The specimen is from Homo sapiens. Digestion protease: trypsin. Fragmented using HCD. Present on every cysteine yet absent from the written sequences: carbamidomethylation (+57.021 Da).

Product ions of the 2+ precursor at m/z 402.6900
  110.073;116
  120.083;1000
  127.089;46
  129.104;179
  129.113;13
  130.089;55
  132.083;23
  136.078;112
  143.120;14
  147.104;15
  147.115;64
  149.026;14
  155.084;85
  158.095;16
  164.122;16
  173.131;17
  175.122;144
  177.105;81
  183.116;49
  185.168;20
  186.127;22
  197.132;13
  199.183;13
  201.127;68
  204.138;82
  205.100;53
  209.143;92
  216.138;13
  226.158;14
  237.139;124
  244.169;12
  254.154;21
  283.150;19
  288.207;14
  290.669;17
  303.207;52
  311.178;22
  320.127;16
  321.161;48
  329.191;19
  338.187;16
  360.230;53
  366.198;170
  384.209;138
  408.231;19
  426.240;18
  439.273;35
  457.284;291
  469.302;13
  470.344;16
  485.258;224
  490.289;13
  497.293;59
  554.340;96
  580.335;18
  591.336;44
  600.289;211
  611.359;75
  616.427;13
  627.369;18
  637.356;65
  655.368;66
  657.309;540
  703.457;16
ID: FGDFYR
Assignment confidence: 98%
Formula: C39H49N9O10 | Monoisotopic mass: 803.3602 Da | Backbone bonds with an ion: 5 of 5 | From protein: Carboxypeptidase D (CPD, O75976) | Species: Homo sapiens | Precursor neutral mass: 803.365 Da | Order not shown by the fragments: none
Fragment assignments:
  110.073;116 <unassigned>
  120.083;1000 <imm F>
  127.089;46 <unassigned>
  129.104;179 <unassigned>
  129.113;13 <unassigned>
  130.089;55 <unassigned>
  132.083;23 <unassigned>
  136.078;112 <imm Y>
  143.120;14 <unassigned>
  147.104;15 <unassigned>
  147.115;64 <unassigned>
  149.026;14 <unassigned>
  155.084;85 <unassigned>
  158.095;16 <y(1)-17>
  164.122;16 <unassigned>
  173.131;17 <unassigned>
  175.122;144 <y(1)>
  177.105;81 <a(2)>
  183.116;49 <unassigned>
  185.168;20 <unassigned>
  186.127;22 <unassigned>
  197.132;13 <unassigned>
  199.183;13 <unassigned>
  201.127;68 <unassigned>
  204.138;82 <unassigned>
  205.100;53 <b(2)>
  209.143;92 <unassigned>
  216.138;13 <unassigned>
  226.158;14 <unassigned>
  237.139;124 <unassigned>
  244.169;12 <unassigned>
  254.154;21 <unassigned>
  283.150;19 <unassigned>
  288.207;14 <unassigned>
  290.669;17 <unassigned>
  303.207;52 <unassigned>
  311.178;22 <unassigned>
  320.127;16 <b(3)>
  321.161;48 <y(2)-17>
  329.191;19 <unassigned>
  338.187;16 <y(2)>
  360.230;53 <unassigned>
  366.198;170 <unassigned>
  384.209;138 <unassigned>
  408.231;19 <unassigned>
  426.240;18 <unassigned>
  439.273;35 <unassigned>
  457.284;291 <unassigned>
  469.302;13 <unassigned>
  470.344;16 <unassigned>
  485.258;224 <y(3)>
  490.289;13 <unassigned>
  497.293;59 <unassigned>
  554.340;96 <unassigned>
  580.335;18 <unassigned>
  591.336;44 <unassigned>
  600.289;211 <y(4)>
  611.359;75 <unassigned>
  616.427;13 <unassigned>
  627.369;18 <unassigned>
  637.356;65 <unassigned>
  655.368;66 <unassigned>
  657.309;540 <y(5)>
  703.457;16 <unassigned>